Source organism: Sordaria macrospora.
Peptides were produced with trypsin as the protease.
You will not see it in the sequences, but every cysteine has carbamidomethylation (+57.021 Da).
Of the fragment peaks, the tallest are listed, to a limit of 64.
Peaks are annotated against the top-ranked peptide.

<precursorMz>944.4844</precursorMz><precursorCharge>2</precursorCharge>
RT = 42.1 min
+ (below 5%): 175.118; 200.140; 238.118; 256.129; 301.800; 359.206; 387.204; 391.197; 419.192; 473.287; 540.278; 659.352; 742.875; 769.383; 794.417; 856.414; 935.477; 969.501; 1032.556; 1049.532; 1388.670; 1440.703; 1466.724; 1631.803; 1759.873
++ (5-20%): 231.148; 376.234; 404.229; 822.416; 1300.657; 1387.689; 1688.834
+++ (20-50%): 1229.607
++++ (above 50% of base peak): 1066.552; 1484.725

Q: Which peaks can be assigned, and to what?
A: y13 1484.725 | y9 1066.552 | y10 1229.607 | b4 404.229 | b8 822.416 | y12 1387.689 | a4 376.234 | y11 1300.657 | y15 1688.834 | y16 1759.873 | y7 856.414 | b7 659.352 | a8 794.417 | int PSA 256.129 | int PSAY 419.192 | y13-18 1466.724 | y1 175.118 | y4 540.278 | precursor-18^2+ 935.477 | y14 1631.803 | b2 200.140 | b4-17 387.204 | b10 1032.556 | int PSA-18 238.118 | y8 969.501 | y6 769.383 | y13^2+ 742.875 | y9-17 1049.532

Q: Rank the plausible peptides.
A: KAGFPSAYPISTQTYTR
Assignment confidence: 99%

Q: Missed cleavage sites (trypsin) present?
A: 1 found, after K1.

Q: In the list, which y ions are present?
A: y1, y4, y6, y7, y8, y9, y10, y11, y12, y13, y14, y15 and y16.

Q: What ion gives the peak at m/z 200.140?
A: m/z 200.140 = b2; the first 2 residues (KA), charge 1+.